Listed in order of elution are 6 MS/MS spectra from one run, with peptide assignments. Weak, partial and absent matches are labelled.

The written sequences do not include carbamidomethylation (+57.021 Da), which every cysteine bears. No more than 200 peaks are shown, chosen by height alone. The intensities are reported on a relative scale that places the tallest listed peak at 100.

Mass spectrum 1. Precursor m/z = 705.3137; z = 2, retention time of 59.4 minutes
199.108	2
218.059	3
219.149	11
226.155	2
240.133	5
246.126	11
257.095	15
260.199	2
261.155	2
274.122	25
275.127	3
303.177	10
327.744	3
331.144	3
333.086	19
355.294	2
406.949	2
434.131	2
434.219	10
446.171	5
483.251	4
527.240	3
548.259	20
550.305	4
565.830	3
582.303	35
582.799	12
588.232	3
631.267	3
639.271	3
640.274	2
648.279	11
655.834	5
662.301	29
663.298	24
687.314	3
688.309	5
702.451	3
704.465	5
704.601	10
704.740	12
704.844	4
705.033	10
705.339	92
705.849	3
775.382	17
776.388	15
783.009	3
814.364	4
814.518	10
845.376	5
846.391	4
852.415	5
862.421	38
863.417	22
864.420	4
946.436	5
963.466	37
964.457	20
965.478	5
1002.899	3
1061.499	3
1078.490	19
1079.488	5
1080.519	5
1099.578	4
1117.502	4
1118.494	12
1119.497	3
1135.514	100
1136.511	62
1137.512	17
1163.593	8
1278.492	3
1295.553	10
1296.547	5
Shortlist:
1. LCGDTSLNNMQR selected as M+1 | 90%
Modified residues: only the fixed ones
Monoisotopic mass: 1407.6235 Da
Precursor neutral mass: 1408.613 Da (M+1 peak)
Residues whose order the peaks leave open: Q11-R12
Fragment assignments:
218.059  CG internal
246.126  a_2
274.122  b_2
275.127  b_2 isotope
303.177  y_2
331.144  b_3
333.086  CGD internal
434.131  CGDT internal
434.219  y_3
446.171  b_4
548.259  y_4
639.271  y_11-H2O^2+
648.279  y_11^2+
662.301  y_5
775.382  y_6
776.388  y_6 isotope
862.421  y_7
863.417  y_7 isotope
864.420  y_7 2nd isotope
946.436  y_8-NH3
963.466  y_8
1078.490  y_9
1079.488  y_9 isotope
1117.502  y_10-H2O
1118.494  y_10-NH3
1119.497  y_10-NH3 isotope
1135.514  y_10
1136.511  y_10 isotope
1137.512  y_10 2nd isotope
1295.553  y_11
1296.547  y_11 isotope

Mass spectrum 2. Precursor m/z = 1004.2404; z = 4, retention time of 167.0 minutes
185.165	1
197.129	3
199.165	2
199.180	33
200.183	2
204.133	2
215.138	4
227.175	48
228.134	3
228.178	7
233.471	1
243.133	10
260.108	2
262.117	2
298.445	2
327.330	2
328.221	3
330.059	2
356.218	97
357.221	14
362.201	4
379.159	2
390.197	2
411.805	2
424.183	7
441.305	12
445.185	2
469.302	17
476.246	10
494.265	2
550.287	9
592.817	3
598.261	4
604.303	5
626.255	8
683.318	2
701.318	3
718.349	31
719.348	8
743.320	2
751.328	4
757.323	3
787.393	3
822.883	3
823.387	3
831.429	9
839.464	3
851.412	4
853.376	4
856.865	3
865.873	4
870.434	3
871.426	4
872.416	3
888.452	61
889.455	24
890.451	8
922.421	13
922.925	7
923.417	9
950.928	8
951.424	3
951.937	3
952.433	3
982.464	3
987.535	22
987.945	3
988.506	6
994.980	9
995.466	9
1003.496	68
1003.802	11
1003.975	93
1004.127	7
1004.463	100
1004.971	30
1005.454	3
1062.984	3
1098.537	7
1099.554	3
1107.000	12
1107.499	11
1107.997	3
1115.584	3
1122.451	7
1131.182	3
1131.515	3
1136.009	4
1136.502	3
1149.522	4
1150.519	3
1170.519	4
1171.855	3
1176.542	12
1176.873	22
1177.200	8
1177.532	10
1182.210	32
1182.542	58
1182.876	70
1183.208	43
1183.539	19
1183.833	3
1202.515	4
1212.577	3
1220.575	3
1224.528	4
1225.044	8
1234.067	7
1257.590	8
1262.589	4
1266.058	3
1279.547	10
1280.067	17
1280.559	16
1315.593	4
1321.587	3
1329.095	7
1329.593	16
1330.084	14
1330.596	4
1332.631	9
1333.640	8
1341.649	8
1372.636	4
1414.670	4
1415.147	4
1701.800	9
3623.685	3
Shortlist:
1. ILEIPGPGDNQHFGDLHQTELGPSGAGCQVGINQNGTGK selected as M+1 | 55%
2. ILEIPGPGDNQHFGDLHQ(+0.98)TELGPSGAGCQVGINQNGTGK | 20%
3. ILEIPGPGDN(+0.98)QHFGDLHQTELGPSGAGCQVGINQNGTGK | 5%
4. ILEIPGPGDNQ(+0.98)HFGDLHQTELGPSGAGCQVGINQNGTGK | 5%
Precursor neutral mass: 4012.932 Da (M+1 peak)
Fragment assignments under the best match:
199.180  a_2
200.183  a_2 isotope
204.133  y_2
215.138  LE-CO internal
227.175  b_2
228.134  QV internal
228.178  b_2 isotope
243.133  LE internal
328.221  a_3
356.218  b_3
357.221  b_3 isotope
362.201  y_4
424.183  PGPGD internal
441.305  a_4
445.185  GCQV internal
469.302  b_4
476.246  y_5
494.265  y_10^2+
604.303  y_6
701.318  y_7-NH3
718.349  y_7
719.348  y_7 isotope
822.883  y_17^2+
823.387  y_17^2+ isotope
831.429  y_8
851.412  y_18^2+
870.434  y_9-H2O
871.426  y_9-NH3
888.452  y_9
889.455  y_9 isotope
890.451  y_9 2nd isotope
987.535  y_10
988.506  b_10-H2O
1098.537  y_11-NH3
1115.584  y_11
1182.210  y_35^3+
1182.542  y_35^3+ isotope
1182.876  y_35^3+ 2nd isotope
1183.208  y_35^3+ 3rd isotope
1257.590  y_12-H2O
1315.593  y_13-NH3
1332.631  y_13
1333.640  y_13 isotope
1701.800  y_18

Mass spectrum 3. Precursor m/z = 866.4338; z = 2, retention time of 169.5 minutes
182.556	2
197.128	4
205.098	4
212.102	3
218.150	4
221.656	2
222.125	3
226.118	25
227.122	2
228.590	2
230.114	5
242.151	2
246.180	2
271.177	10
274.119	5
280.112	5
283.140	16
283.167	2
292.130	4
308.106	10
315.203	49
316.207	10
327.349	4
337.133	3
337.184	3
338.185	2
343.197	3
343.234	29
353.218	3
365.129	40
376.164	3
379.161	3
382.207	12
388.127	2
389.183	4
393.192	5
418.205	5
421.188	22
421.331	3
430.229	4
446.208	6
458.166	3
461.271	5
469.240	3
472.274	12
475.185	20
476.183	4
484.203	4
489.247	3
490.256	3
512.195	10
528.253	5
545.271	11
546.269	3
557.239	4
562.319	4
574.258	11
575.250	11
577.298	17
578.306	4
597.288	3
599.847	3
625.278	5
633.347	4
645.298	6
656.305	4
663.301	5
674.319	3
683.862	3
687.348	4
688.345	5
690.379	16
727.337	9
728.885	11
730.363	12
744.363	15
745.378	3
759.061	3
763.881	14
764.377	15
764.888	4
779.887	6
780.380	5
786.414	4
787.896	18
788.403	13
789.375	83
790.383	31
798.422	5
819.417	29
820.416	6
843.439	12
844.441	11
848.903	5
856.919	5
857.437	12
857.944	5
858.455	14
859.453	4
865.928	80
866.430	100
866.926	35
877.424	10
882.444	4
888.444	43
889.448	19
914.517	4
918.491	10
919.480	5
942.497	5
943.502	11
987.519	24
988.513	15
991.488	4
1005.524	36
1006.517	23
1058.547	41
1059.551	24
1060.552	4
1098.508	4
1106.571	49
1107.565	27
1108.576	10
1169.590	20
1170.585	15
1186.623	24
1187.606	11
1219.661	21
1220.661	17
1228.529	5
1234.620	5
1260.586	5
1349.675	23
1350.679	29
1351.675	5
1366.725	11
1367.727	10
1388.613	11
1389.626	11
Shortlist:
1. VGPQYQAVVPDFDPAK selected as M+1 | 90%
Modified residues: none
Monoisotopic mass: 1729.8675 Da
Precursor neutral mass: 1730.853 Da (M+1 peak)
Residues whose order the peaks leave open: V1-G2, P3-Q4, P10-D11, A15-K16
Fragment assignments:
218.150  y_2
283.140  GPQ internal
315.203  y_3
316.207  y_3 isotope
382.207  b_4
389.183  PQY internal
430.229  y_4
475.185  PDFD internal
476.183  PDFD internal isotope
545.271  b_5
577.298  y_5
578.306  y_5 isotope
656.305  b_6-NH3
674.319  y_6-H2O
687.348  PQYQAV internal
688.345  PQYQAV internal isotope
727.337  b_7-NH3
730.363  y_13-H2O^2+
744.363  b_7
787.896  y_14^2+
788.403  y_14^2+ isotope
789.375  y_7
790.383  y_7 isotope
843.439  b_8
844.441  b_8 isotope
857.437  precursor-NH3^2+
857.944  precursor-NH3^2+ isotope
888.444  y_8
889.448  y_8 isotope
942.497  b_9
943.502  b_9 isotope
987.519  y_9
988.513  y_9 isotope
1058.547  y_10
1059.551  y_10 isotope
1060.552  y_10 2nd isotope
1169.590  y_11-NH3
1170.585  y_11-NH3 isotope
1186.623  y_11
1349.675  y_12
1350.679  y_12 isotope
1351.675  y_12 2nd isotope

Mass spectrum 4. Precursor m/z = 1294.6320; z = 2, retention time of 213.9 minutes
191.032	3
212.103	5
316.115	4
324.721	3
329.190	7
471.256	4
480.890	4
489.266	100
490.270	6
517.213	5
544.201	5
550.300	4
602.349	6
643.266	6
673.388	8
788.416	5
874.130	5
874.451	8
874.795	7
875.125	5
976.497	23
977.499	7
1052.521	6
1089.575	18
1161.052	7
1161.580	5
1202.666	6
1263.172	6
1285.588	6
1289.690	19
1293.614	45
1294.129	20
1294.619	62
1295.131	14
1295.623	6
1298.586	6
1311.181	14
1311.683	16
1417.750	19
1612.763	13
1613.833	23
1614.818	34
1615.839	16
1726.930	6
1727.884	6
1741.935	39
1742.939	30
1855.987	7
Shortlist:
1. LEDAESSNPNLQSLLSTDALPSASK selected as M+1 | 55%
2. LEDAESSN(+0.98)PNLQSLLSTDALPSASK | 35%
Deamidation and a 13C precursor both add about 1 Da.
Precursor neutral mass: 2587.249 Da (M+1 peak)
Fragment assignments under the best match:
212.103  NP internal
316.115  EDA internal
471.256  y_5-H2O
489.266  y_5
490.270  y_5 isotope
602.349  y_6
673.388  y_7
788.416  y_8
976.497  y_10
977.499  y_10 isotope
1089.575  y_11
1202.666  y_12
1289.690  y_13
1298.586  b_12
1417.750  y_14
1741.935  y_17
1742.939  y_17 isotope
1855.987  y_18

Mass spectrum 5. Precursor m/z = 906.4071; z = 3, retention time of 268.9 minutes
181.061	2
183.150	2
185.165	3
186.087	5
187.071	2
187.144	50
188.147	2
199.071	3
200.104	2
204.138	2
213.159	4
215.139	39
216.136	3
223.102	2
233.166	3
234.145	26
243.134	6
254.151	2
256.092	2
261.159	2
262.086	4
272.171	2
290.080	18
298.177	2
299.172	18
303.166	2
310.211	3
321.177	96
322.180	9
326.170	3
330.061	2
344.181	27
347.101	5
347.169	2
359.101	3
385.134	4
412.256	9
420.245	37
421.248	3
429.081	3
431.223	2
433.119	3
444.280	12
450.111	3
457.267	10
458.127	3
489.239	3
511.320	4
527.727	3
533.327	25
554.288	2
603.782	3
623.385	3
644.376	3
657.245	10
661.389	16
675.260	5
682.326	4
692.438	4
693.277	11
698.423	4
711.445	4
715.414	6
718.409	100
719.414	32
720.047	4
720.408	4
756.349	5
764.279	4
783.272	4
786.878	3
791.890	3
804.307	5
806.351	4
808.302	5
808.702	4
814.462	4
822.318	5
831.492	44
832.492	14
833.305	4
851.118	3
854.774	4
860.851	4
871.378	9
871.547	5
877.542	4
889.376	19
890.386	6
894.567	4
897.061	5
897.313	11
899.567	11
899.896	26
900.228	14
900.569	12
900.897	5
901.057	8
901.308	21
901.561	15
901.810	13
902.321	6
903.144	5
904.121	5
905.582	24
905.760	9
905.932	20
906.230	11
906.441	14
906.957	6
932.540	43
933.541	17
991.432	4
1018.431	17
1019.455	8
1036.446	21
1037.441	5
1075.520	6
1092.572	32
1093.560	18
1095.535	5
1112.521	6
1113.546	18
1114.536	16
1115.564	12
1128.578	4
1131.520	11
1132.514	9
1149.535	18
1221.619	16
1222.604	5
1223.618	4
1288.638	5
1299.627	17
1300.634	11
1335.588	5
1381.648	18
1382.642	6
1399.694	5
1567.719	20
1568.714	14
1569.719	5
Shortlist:
1. TIELSDDDFLGECECTLGQIVSSK selected as M+1 | 90%
Modified residues: only the fixed ones
Monoisotopic mass: 2715.2255 Da
Precursor neutral mass: 2716.199 Da (M+1 peak)
Residues whose order the peaks leave open: T1-I2, S5-D8, G11-E12, S23-K24
Fragment assignments:
185.165  IV-CO internal
186.087  GQ internal
187.071  GE internal
187.144  a_2
188.147  a_2 isotope
213.159  IV internal
215.139  b_2
216.136  y_2-H2O
233.166  FL-CO internal
234.145  y_2
243.134  IE internal
261.159  FL internal
262.086  CT internal
290.080  EC internal
299.172  LGQ internal
303.166  y_3-H2O
321.177  y_3
322.180  y_3 isotope
326.170  b_3-H2O
344.181  b_3
347.101  GEC internal
412.256  LGQI internal
420.245  y_4
421.248  y_4 isotope
433.119  SDDD internal
450.111  CEC internal
457.267  b_4
533.327  y_5
661.389  y_6
682.326  y_12-H2O^2+
718.409  y_7
719.414  y_7 isotope
756.349  b_7-H2O
814.462  y_8-NH3
831.492  y_8
832.492  y_8 isotope
871.378  b_8-H2O
889.376  b_8
890.386  b_8 isotope
932.540  y_9
933.541  y_9 isotope
1018.431  b_9-H2O
1036.446  b_9
1037.441  b_9 isotope
1092.572  y_10
1131.520  b_10-H2O
1132.514  b_10-H2O isotope
1149.535  b_10
1221.619  y_11
1335.588  b_12
1381.648  y_12
1382.642  y_12 isotope
1567.719  y_14
1568.714  y_14 isotope
1569.719  y_14 2nd isotope

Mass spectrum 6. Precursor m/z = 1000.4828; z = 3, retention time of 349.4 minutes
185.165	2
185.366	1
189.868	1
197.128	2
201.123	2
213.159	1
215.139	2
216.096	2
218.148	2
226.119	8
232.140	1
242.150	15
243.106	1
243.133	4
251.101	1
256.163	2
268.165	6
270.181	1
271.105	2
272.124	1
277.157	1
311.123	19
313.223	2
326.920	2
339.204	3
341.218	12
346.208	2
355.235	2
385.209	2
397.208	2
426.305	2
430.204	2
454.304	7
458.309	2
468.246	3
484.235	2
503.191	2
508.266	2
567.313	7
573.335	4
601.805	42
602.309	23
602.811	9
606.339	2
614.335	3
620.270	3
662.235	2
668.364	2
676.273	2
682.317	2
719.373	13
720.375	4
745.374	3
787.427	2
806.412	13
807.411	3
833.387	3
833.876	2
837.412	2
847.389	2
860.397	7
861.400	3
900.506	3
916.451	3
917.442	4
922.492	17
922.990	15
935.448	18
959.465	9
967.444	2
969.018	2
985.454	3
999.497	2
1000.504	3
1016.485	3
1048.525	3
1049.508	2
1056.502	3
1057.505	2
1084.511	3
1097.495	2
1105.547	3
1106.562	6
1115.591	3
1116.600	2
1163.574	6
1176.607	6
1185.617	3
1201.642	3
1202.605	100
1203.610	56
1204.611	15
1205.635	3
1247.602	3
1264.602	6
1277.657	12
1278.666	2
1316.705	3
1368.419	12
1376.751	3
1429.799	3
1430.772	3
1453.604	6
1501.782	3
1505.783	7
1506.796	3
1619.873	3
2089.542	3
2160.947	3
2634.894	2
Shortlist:
1. AAVVLCMDVGFTMSN(+0.98)SIPGIESPFEQAK | 65%
2. AAVVLCMDVGFTMSNSIPGIESPFEQAK selected as M+1 | 35%
Deamidation and a 13C precursor both add about 1 Da.
Precursor neutral mass: 2998.427 Da
Fragment assignments under the best match:
185.165  VL-CO internal
201.123  y_2-NH3
213.159  VL internal
215.139  IE-CO internal
218.148  y_2
242.150  b_3
243.133  IE internal
268.165  IPG internal
270.181  AVV internal
272.124  DVG internal
313.223  a_4
341.218  b_4
346.208  y_3
397.208  PGIE internal
426.305  a_5
454.304  b_5
601.805  y_11^2+
602.309  y_11^2+ isotope
602.811  y_11^2+ 2nd isotope
614.335  b_6
719.373  y_6
720.375  y_6 isotope
745.374  b_7
806.412  y_7
807.411  y_7 isotope
860.397  b_8
861.400  b_8 isotope
917.442  y_8-H2O
935.448  y_8
959.465  b_9
1016.485  b_10
1048.525  y_9
1105.547  y_10
1163.574  b_11
1202.605  y_11
1203.610  y_11 isotope
1204.611  y_11 2nd isotope
1264.602  b_12

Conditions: Sample from Homo sapiens. Human cell lysate tryptic digest; online SCX (homemade column, salt steps 5–500 mM plus flow-through) to trap to 50 cm EASY-Spray C18 RP UHPLC, or 1D RP gradients 45–600 min; Q Exactive DDA. Conditions of this sample: material: cell lysate tryptic digest; method: 1D RP UHPLC-MS/MS, 360 min gradient. Proteolysis: trypsin. Fragmentation type: HCD.